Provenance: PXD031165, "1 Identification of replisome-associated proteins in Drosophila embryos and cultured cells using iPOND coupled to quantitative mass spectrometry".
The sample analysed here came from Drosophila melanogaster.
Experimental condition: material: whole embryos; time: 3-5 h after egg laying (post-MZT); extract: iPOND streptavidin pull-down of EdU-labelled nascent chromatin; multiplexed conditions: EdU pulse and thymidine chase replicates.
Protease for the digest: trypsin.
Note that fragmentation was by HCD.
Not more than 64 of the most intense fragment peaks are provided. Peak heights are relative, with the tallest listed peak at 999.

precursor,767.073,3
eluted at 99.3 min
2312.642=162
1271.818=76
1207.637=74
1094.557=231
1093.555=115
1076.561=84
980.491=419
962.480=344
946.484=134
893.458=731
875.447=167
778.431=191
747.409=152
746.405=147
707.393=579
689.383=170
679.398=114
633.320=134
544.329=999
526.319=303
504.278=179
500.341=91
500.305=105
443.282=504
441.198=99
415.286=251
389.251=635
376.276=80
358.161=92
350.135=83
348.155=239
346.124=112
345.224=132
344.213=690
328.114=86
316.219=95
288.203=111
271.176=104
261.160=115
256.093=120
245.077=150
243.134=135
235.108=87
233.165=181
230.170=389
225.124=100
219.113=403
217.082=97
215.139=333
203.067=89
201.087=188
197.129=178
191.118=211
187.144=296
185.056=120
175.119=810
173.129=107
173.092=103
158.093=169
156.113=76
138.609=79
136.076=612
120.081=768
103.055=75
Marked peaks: immonium F at 120.081 | immonium Y at 136.076 | y1-NH3 at 158.093 | int. AE-CO at 173.092 | y1 at 175.119 | int. DS-H2O at 185.056 | int. TI-CO at 187.144 | int. FA-CO at 191.118 | int. TI-H2O at 197.129 | int. AE at 201.087 | int. DS at 203.067 | int. TI at 215.139 | int. DT at 217.082 | int. FA at 219.113 | int. EI-H2O at 225.124 | tag ion at 230.170 | int. IF-CO at 233.165 | int. YA at 235.108 | int. EI at 243.134 | int. ED at 245.077 | int. IF at 261.160 | y2-NH3 at 271.176 | y2 at 288.203 | a1 at 316.219 | int. EDT-H2O at 328.114 | b1 at 344.213 | int. EDT at 346.124 | int. FAE at 348.155 | int. YAD at 350.135 | int. IED at 358.161 | y3 at 389.251 | a2 at 415.286 | b2 at 443.282 | y4 at 504.278 | b3-H2O at 526.319 | b3 at 544.329 | y5 at 633.320 | a4 at 679.398 | b4-H2O at 689.383 | b4 at 707.393 | y6 at 746.405 | b5 at 778.431 | y7 at 875.447 | b6 at 893.458 | y8 at 946.484 | b7-H2O at 962.480 | b7 at 980.491
Best match: [TMT6plex]-NVTYADSLIFAEIEDTIR (prob. 99%)
Formula: C100[13C]4H164N23[15N]O34
Backbone bonds with an ion: 15 of 17
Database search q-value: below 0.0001
Order taken from the database: L8-F10